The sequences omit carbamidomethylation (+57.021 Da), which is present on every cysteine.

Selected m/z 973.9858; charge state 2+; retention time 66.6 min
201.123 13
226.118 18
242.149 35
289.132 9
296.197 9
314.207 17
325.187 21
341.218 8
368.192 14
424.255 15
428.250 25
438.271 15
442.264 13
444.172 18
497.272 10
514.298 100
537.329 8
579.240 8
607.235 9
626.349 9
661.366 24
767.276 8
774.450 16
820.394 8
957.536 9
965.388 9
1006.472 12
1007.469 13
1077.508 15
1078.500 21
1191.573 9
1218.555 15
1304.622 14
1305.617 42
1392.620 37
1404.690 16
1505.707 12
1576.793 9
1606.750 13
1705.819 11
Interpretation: GAIVTISSGSCCKPTPQLA - 0.90
Mods: only the fixed ones; Molecular formula: C81H139N23O28S2; Calculated mass: 1945.9601 Da; Intensity explained: 32%; Cleavages seen: 7 of 18; Protein: Inactive hydroxysteroid dehydrogenase-like protein 1 (HSDL1, Q3SXM5); Residues: 198-216; Organism: Homo sapiens
Peaks accounted for:
201.123 13 ?
226.118 18 ?
242.149 35 b3+
289.132 9 ?
296.197 9 int(IVT-H2O)
314.207 17 int(IVT)
325.187 21 ?
341.218 8 b4+
368.192 14 ?
424.255 15 b5-H2O+
428.250 25 y4+
438.271 15 ?
442.264 13 b5+
444.172 18 ?
497.272 10 ?
514.298 100 ?
537.329 8 ?
579.240 8 ?
607.235 9 ?
626.349 9 y6+
661.366 24 ?
767.276 8 ?
774.450 16 ?
820.394 8 ?
957.536 9 ?
965.388 9 ?
1006.472 12 ?
1007.469 13 ?
1077.508 15 ?
1078.500 21 ?
1191.573 9 ?
1218.555 15 y11+
1304.622 14 ?
1305.617 42 ?
1392.620 37 y13+
1404.690 16 ?
1505.707 12 y14+
1576.793 9 ?
1606.750 13 y15+
1705.819 11 y16+

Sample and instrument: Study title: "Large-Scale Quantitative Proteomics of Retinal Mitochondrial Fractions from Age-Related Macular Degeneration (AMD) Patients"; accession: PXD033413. This sample is of Homo sapiens origin. Digest: trypsin. MS/MS acquired on Orbitrap Fusion Lumos.